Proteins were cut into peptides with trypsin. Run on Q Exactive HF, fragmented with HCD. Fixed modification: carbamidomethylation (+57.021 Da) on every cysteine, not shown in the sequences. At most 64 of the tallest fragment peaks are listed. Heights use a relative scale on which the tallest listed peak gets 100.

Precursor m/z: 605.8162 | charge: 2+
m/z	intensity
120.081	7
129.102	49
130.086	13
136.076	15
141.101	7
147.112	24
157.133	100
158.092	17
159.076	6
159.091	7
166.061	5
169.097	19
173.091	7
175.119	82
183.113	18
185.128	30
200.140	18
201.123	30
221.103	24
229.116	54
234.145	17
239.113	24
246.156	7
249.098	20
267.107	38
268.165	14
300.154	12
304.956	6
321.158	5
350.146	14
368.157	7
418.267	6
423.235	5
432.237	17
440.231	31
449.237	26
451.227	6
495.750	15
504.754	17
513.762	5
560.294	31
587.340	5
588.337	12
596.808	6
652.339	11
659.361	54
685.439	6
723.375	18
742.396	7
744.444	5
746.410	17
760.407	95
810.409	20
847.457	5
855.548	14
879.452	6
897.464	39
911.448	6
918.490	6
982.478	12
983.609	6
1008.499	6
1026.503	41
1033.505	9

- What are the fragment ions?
  175.119 [y1 +R]; 246.156 [y2 +A]; 432.237 [y3 +W]; 560.294 [y4 +Q]; 659.361 [y5 +V]; 760.407 [y6 +T]; 897.464 [y7 +H]; 449.237 [y7++]; 1026.503 [y8 +E]; 513.762 [y8++]; 185.128 [b2 +AI]; 451.227 [b4 +EH]; 158.092 [y1-NH3]; 742.396 [y6-H2O]; 879.452 [y7-H2O]; 440.231 [y7-H2O++]; 1008.499 [y8-H2O]; 504.754 [y8-H2O++]; 157.133 [a2]; 423.235 [a4]; 596.808 [prec-H2O++]; 183.113 [int. TV-H2O]; 201.123 [int. TV]; 221.103 [int. HT-H2O]; 239.113 [int. HT]; 249.098 [int. EH-H2O]; 267.107 [int. EH]; 350.146 [int. EHT-H2O]; 368.157 [int. EHT]; 159.091 [immonium W]

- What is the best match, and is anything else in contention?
  AIEHTVQWAR (confidence 99%)

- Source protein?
  Ubiquitin-like modifier-activating enzyme 1 Y (Uba1y, P31254), residues 639 to 648.

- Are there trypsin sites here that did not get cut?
  None present.